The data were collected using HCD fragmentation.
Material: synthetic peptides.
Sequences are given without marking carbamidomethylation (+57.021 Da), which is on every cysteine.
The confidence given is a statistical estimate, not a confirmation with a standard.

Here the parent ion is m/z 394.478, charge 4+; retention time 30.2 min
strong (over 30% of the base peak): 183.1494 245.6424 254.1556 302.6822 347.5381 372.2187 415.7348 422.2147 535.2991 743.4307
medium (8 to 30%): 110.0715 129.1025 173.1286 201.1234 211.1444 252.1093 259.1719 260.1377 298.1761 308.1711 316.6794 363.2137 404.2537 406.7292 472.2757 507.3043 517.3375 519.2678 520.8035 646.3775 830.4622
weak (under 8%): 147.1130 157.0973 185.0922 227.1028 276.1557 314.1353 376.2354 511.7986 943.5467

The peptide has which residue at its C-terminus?
It is lysine (K).

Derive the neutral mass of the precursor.
Multiplying (m/z − 1.00728) by 4 gives a neutral mass of 1573.883 Da.

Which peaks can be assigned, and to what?
147.1130 y1 +K, 276.1557 y2 +E, 404.2537 y3 +K, 517.3375 y4 +L, 259.1719 y4^2, 646.3775 y5 +E, 743.4307 y6 +P, 372.2187 y6^2, 830.4622 y7 +S, 415.7348 y7^2, 943.5467 y8 +L, 472.2757 y8^2, 520.8035 y9^2 +P, 347.5381 y9^3, 308.1711 b3 +GLH, 422.2147 b4 +N, 535.2991 b5 +L, 316.6794 b6^2 +P, 129.1025 y1-H2O, 363.2137 y6-H2O^2, 406.7292 y7-H2O^2, 511.7986 y9-H2O^2, 507.3043 a5, 157.0973 SP-CO internal, 173.1286 LS-CO internal, 183.1494 LP-CO internal, 185.0922 SP internal, 201.1234 LS internal, 211.1444 LP internal, 227.1028 PE internal, 252.1093 HN internal, 298.1761 PLS internal, 314.1353 SPE internal, 110.0715 imm H

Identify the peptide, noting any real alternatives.
GLHNLPLSPELKEK, almost certain